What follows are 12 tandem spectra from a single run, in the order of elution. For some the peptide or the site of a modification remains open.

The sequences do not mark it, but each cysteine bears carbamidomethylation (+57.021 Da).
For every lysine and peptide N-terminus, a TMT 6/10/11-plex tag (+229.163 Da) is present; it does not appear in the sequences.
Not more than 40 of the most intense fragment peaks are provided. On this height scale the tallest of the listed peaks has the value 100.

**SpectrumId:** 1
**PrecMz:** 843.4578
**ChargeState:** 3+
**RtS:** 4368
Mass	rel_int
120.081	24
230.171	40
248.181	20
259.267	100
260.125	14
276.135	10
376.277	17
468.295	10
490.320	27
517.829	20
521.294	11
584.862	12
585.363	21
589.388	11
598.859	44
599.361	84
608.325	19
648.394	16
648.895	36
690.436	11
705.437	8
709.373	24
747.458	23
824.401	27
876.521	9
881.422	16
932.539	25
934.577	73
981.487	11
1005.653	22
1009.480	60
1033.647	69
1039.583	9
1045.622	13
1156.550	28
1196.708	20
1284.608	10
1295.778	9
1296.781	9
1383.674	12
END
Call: GSFSTN[Deamidated]GQFQVVIGQGTVNK isolated at M+1 - highly likely
From protein: PTS system trehalose-specific EIIBC component (treP, P39794)
Peak identities: imm F = 120.08; whole tag = 230.17; y1 = 376.28; y2 = 490.32; b3 = 521.29; y3 = 589.39; b4 = 608.33; y4 = 690.44; b5 = 709.37; y5 = 747.46; b6 = 824.40; b7 = 881.42; y7 = 932.54; a8 = 981.49; b8 = 1009.48; y8 = 1045.62; b9 = 1156.55; b10 = 1284.61; b11 = 1383.67

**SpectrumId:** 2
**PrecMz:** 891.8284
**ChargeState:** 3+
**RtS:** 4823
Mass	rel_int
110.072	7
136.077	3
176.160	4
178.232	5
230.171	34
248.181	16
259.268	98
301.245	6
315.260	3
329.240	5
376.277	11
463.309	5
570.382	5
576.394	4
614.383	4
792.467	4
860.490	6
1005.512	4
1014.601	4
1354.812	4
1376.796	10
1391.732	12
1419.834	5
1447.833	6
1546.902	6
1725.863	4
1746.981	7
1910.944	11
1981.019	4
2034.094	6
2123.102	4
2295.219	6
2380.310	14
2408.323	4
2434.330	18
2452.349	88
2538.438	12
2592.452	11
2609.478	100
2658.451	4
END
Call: M[Oxidation]NKTELINAVAEASELSK, carrying a sodium ion in place of a proton (+21.982 Da) at an undetermined site - about even
Peak identities: whole tag = 230.17; y1 = 376.28; y2 = 463.31; y3 = 576.39; y5 = 792.47; b5-CH4SO = 1014.60; b8-CH4SO = 1354.81; b12-CH4SO = 1746.98; b15-CH4SO = 2034.09

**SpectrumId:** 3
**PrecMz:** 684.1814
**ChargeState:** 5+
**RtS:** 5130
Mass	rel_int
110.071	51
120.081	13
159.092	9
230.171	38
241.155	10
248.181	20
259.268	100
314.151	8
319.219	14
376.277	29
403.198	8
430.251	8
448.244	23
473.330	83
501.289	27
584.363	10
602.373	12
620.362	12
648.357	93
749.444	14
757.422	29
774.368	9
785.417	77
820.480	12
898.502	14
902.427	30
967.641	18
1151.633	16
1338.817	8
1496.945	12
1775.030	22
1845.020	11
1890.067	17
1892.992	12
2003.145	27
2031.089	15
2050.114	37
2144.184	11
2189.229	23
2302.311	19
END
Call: M[Oxidation]APN[Deamidated]NQLVIWLDYDKGDSFKK isolated at M+1 - highly likely
From protein: Protein translocase subunit SecDF (secDF, O32047)
Peak identities: imm F = 120.08; imm W = 159.09; whole tag = 230.17; y1 = 376.28; b2 = 448.24; b5 = 774.37; b6 = 902.43; y4 = 967.64; y7 = 1496.95; y9 = 1775.03; y10 = 1890.07; y11 = 2003.15; y12 = 2189.23; y13 = 2302.31

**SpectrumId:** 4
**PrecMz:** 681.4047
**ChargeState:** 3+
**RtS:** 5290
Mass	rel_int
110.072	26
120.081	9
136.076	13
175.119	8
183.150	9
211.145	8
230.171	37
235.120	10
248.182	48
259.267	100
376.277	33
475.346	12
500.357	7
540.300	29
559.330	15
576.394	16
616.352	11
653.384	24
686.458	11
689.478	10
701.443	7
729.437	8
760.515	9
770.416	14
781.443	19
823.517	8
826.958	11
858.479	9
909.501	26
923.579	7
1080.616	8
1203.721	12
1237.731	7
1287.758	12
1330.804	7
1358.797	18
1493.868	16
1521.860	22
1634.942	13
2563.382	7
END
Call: N[Ammonia-loss]GGVLQQPLYALTVK - more likely than not
Peak identities: imm Y = 136.08; whole tag = 230.17; y1 = 376.28; y2 = 475.35; b4 = 540.30; y3 = 576.39; b5 = 653.38; y4 = 689.48; y5 = 760.52; b6 = 781.44; b7 = 909.50; y6 = 923.58

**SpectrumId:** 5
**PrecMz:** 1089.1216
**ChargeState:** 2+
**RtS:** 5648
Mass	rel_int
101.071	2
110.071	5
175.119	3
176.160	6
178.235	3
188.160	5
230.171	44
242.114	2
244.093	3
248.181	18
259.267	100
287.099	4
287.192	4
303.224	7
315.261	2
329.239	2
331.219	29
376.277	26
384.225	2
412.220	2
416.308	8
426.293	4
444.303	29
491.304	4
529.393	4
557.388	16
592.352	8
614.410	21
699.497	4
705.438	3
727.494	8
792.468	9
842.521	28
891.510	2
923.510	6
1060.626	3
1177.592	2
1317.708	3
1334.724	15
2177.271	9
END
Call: TIIGIDPGSGIMSLTDK isolated at M+1 - almost certain
From protein: Glycine betaine-binding protein OpuAC (opuAC, P46922)
Peak identities: whole tag = 230.17; int. PGS = 242.11; a1 = 303.22; b1 = 331.22; y1 = 376.28; int. PGSGI = 412.22; a2 = 416.31; b2-H2O = 426.29; b2 = 444.30; y2 = 491.30; a3 = 529.39; b3 = 557.39; y3 = 592.35; b4 = 614.41; a5 = 699.50; y4 = 705.44; b5 = 727.49; y5 = 792.47; b6 = 842.52; y6 = 923.51; y11-NH3 = 1317.71; y11 = 1334.72

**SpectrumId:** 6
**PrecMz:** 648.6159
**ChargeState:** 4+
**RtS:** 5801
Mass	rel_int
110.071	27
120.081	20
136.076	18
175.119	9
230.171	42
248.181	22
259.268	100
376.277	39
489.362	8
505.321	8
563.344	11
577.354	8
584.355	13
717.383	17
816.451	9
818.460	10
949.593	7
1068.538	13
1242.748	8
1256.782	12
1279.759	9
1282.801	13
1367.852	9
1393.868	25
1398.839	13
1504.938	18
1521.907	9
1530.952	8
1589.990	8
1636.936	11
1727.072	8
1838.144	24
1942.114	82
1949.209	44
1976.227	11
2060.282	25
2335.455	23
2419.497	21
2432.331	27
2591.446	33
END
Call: MIGEGVHDLQTLFASDLKR isolated at M+3 - highly likely
From protein: Minor cardiolipin synthase ClsB (clsB, P45865)
Peak identities: imm H = 110.07; imm F = 120.08; y1 = 175.12; whole tag = 230.17; b5 = 717.38; b6 = 816.45; b8 = 1068.54; y9 = 1279.76

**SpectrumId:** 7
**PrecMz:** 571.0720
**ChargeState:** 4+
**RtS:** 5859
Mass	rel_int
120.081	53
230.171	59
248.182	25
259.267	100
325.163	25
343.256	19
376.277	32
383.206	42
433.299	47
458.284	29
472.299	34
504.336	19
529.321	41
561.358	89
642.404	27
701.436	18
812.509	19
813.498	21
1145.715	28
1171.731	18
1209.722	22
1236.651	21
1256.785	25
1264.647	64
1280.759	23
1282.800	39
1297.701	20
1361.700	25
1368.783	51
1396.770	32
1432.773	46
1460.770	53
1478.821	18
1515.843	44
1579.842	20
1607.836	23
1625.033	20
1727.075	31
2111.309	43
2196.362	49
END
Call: none found

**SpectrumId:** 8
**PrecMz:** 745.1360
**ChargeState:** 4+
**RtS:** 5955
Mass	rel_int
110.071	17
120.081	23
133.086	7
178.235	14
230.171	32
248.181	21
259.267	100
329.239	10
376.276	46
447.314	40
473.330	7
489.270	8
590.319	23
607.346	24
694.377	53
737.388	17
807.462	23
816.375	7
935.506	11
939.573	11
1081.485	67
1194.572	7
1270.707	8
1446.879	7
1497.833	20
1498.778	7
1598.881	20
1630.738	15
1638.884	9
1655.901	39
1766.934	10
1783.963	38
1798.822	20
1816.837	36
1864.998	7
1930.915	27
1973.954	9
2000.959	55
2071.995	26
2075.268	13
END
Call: none found

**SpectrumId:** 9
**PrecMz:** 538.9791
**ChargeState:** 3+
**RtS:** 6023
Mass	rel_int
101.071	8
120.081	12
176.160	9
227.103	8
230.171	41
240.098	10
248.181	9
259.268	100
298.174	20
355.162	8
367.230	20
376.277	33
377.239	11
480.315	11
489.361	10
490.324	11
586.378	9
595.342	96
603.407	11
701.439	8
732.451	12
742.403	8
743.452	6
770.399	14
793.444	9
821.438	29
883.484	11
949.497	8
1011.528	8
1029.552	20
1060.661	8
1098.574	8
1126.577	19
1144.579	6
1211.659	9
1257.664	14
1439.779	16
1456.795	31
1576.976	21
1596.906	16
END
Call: FLIELENLK, carrying a calcium ion in place of two protons (+37.947 Da) at an undetermined site - highly likely
From protein: Global transcriptional regulator CodY (codY, P39779)
Peak identities: imm F = 120.08; whole tag = 230.17; y1 = 376.28; b1 = 377.24; y2 = 489.36; b2 = 490.32; y3-NH3 = 586.38; b3 = 603.41; y4 = 732.45; a4 = 742.40; b4 = 770.40; b5 = 883.48; a7 = 1098.57; b7 = 1126.58

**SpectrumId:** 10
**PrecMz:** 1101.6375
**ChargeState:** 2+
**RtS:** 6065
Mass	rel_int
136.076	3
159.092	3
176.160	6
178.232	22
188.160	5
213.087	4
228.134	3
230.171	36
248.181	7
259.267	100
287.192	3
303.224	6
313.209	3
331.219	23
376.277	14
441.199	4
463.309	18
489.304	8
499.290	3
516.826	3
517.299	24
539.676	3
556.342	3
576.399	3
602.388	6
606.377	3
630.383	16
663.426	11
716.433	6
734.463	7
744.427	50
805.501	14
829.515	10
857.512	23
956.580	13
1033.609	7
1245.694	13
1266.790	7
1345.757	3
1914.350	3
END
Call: TWINIVPDLDAASISK isolated at M+1 - almost certain
From protein: Putative lipoprotein YerB (yerB, O34968)
Peak identities: imm W = 159.09; int. PD = 213.09; int. IN = 228.13; whole tag = 230.17; a1 = 303.22; b1 = 331.22; y1 = 376.28; int. PDLD = 441.20; y2 = 463.31; a2 = 489.30; b2-H2O = 499.29; b2 = 517.30; y3 = 576.40; a3 = 602.39; b3 = 630.38; y4 = 663.43; a4 = 716.43; y5 = 734.46; b4 = 744.43; y6 = 805.50; a5 = 829.52; b5 = 857.51; b6 = 956.58; y8 = 1033.61; y10 = 1245.69

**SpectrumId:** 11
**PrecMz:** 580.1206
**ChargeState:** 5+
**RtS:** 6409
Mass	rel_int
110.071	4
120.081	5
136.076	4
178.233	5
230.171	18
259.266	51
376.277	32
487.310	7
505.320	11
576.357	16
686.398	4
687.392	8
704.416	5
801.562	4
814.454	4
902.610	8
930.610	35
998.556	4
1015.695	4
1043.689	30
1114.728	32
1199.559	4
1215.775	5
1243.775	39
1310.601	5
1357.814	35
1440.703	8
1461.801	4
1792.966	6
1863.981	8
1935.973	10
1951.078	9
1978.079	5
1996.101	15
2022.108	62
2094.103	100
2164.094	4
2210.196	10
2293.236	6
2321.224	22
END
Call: KLTELAENVLQGWDVQAEK with a calcium ion in place of two protons (+37.947 Da); the site is not settled - highly likely
From protein: Spore coat protein I (cotI, O34656)
Peak identities: whole tag = 230.17; y1 = 376.28; y2-H2O = 487.31; y2 = 505.32; y3 = 576.36; y4-NH3 = 687.39; y4 = 704.42; b3 = 801.56; a4 = 902.61; b4 = 930.61; a5 = 1015.70; b5 = 1043.69; b6 = 1114.73; y8 = 1199.56; a7 = 1215.78; b7 = 1243.78; y9-NH3 = 1310.60; b8 = 1357.81; y10 = 1440.70; b14 = 2094.10; a16 = 2293.24; b16 = 2321.22

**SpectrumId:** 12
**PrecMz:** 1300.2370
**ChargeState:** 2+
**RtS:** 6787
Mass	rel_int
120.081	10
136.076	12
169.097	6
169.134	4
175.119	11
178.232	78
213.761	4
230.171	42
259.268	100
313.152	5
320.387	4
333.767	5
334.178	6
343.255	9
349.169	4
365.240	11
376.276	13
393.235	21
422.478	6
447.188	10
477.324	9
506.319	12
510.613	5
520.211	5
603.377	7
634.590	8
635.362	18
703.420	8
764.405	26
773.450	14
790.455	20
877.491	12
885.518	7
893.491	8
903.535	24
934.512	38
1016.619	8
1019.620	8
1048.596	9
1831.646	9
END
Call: YIEELGLPAYDAMVLTLTK isolated at M+1 - highly likely
From protein: Aspartyl/glutamyl-tRNA(Asn/Gln) amidotransferase subunit B (gatB, A0A086DQ38)
Peak identities: imm Y = 136.08; whole tag = 230.17; a1 = 365.24; y1 = 376.28; b1 = 393.24; int. PAYD = 447.19; y2 = 477.32; b2 = 506.32; b3 = 635.36; b4 = 764.41; b5 = 877.49; b6 = 934.51

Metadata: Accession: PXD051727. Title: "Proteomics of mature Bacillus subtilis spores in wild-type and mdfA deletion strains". Organism: Bacillus subtilis PY79. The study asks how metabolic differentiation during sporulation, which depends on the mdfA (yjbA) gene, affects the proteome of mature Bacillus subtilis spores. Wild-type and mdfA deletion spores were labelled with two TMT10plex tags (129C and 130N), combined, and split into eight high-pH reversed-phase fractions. Conditions of this sample: strain: PY79; material: mature spores; extract: high pH reversed-phase peptide fraction; fraction: 6. The digest was prepared with trypsin. What were the spectra measured on? Orbitrap Fusion.